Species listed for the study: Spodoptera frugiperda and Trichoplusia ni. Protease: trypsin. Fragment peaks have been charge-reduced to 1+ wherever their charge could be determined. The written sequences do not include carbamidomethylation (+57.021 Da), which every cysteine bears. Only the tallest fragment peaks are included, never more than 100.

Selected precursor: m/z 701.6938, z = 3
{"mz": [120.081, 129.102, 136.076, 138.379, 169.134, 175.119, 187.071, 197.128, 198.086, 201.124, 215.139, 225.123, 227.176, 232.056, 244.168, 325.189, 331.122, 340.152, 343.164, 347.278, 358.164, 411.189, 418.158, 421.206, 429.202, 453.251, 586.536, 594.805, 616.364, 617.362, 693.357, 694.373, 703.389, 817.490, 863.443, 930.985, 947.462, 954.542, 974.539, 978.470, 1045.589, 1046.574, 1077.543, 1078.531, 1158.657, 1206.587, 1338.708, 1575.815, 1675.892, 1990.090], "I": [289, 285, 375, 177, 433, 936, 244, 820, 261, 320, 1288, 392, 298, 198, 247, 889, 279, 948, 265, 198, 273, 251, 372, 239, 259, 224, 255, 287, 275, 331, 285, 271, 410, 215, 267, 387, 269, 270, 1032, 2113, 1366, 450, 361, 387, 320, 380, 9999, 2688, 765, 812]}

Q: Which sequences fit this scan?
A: EIDAVSTNDIASALSGAARNK [near certain]

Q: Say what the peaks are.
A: y1-18 = 129.102 | a2 = 215.139 | b2-18 = 225.123 | b3-18 = 340.152 | NDI internal = 343.164 | b3 = 358.164 | b4-18 = 411.189 | STND internal = 418.158 | b4 = 429.202 | y6 = 616.364 | y14^2 = 694.373 | y7 = 703.389 | y19^2 = 930.985 | y10 = 974.539 | y11 = 1045.589 | y12 = 1158.657 | y16 = 1575.815

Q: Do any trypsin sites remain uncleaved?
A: Cleavage was missed after R19, for a total of 1.

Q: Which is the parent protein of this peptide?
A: Cytochrome b-c1 complex subunit 2, mitochondrial-like (LOC113496410, A0A7E5VSY1, Trichoplusia ni), residues 400 to 420.

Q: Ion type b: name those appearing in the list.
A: b3 and b4.